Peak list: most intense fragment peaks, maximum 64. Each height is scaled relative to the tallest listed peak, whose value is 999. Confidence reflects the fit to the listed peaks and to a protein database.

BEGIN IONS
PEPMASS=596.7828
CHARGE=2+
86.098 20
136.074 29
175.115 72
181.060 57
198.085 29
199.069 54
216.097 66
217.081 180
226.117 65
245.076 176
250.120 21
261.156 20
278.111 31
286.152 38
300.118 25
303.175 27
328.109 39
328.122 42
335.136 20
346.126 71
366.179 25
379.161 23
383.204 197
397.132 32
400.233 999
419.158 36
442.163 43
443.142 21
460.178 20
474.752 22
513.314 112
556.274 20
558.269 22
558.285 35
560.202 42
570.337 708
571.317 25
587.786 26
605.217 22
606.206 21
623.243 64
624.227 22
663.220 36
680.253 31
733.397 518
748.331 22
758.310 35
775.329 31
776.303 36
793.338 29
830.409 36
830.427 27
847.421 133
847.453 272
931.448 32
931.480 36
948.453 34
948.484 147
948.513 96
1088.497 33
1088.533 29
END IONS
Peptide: DETNYGIPQR
Posterior probability: 99%
Chemical formula: C50H77N15O19 | Monoisotopic mass: 1191.5520 Da | Precursor error: -0.8 ppm | Bonds covered: 8 of 9 | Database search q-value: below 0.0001 | Species: Homo sapiens | Measured neutral mass: 1191.551 Da | Order taken from the database: D1-E2
Peak assignments:
400.233  y3
570.337  y5
733.397  y6
847.453  y7
383.204  y3-NH3
217.081  a2
245.076  b2
948.484  y8
513.314  y4
175.115  y1
346.126  b3
216.097  internal TN
623.243  b5
442.163  b4-H2O
328.109  b3-H2O
286.152  y2-NH3
830.409  y7-NH3
776.303  b7-NH3
663.220  b6-NH3
931.448  y8-NH3
680.253  b6
775.329  b7-H2O
136.074  Imm-Y
793.338  b7
303.175  y2
587.786  precursor-H2O²⁺
379.161  internal TNY
474.752  y8²⁺
605.217  b5-H2O
606.206  b5-NH3
443.142  b4-NH3
86.098  Imm-L/I
335.136  internal NYG

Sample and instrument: In terms of species, the sample is from Homo sapiens. Experimental condition: strain: 201B7 induced pluripotent stem cell line (passage 32); material: cell lysate tryptic digest. Cleaved with trypsin. MS used: TripleTOF 5600.